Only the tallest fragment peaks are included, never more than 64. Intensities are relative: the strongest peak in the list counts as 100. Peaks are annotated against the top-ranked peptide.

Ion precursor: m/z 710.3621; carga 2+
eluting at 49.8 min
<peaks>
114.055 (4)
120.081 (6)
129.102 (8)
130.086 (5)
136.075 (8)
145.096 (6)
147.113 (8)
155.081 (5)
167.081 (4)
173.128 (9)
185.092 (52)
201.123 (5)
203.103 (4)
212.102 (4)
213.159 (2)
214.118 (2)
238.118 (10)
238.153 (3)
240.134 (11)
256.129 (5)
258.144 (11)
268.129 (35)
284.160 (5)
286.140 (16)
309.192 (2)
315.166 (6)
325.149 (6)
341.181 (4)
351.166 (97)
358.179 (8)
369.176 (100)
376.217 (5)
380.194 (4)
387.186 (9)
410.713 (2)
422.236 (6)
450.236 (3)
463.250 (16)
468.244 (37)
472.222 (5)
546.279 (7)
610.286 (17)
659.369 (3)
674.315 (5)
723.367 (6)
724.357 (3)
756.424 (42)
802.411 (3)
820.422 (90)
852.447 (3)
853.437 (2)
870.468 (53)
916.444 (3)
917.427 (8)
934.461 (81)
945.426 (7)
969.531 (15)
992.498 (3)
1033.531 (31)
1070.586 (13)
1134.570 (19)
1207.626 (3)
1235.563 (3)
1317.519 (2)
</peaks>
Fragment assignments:
y1+ +K	147.11
y3+ +TQ	376.22
y4+ +S	463.25
y5+ +M[Oxidation]	610.29
y6+ +L	723.37
y7+ +P	820.42
y7++	410.71
y8+ +N	934.46
y9+ +V	1033.53
y10+ +T	1134.57
b1+ +[Acetyl]-A	114.06
b2+ +A	185.09
b3+ +T	286.14
b4+ +T	387.19
y1-H2O+	129.10
y1-NH3+	130.09
y6-CH4SO+	659.37
y7-CH4SO+	756.42
y7-H2O+	802.41
y8-CH4SO+	870.47
y8-H2O+	916.44
y8-NH3+	917.43
y9-CH4SO+	969.53
y10-CH4SO+	1070.59
b2-H2O+	167.08
b3-H2O+	268.13
b4-H2O+	369.18
b5-H2O+	468.24
a3+	258.14
internal-TV-CO	173.13
internal-TV	201.12
internal-TT	203.10
internal-NP	212.10
internal-VN	214.12
internal-TVN	315.17
internal-PLM[Oxidation]	358.18
internal-NPLM[Oxidation]	472.22
internal-PLM[Oxidation]STQ	674.32
Possible peptides:
#1 [Acetyl]-AATTVNPLM[Oxidation]STQK | 99%
Modified residues: acetylation on the N-terminus and oxidation on M9
Chemical formula: C59H102N16O22S
Monoisotopic mass: 1418.7075 Da
Cleavages seen: 11 of 12
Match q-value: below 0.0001
From protein: COP9 signalosome complex subunit 6 (SMACR_07365, A0A8S8ZQD8)
Position in protein: 2-14

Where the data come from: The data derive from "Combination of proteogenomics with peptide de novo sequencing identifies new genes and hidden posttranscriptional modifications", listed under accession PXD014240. The sample was prepared from Sordaria macrospora. Sample conditions: strain: R19027 (wild type); genotype: wild type; genome: PRJNA391581; material: mycelium; time: 7 days; medium: BMM liquid medium; method: trypsin digestion, pH 8. The sample was digested using trypsin.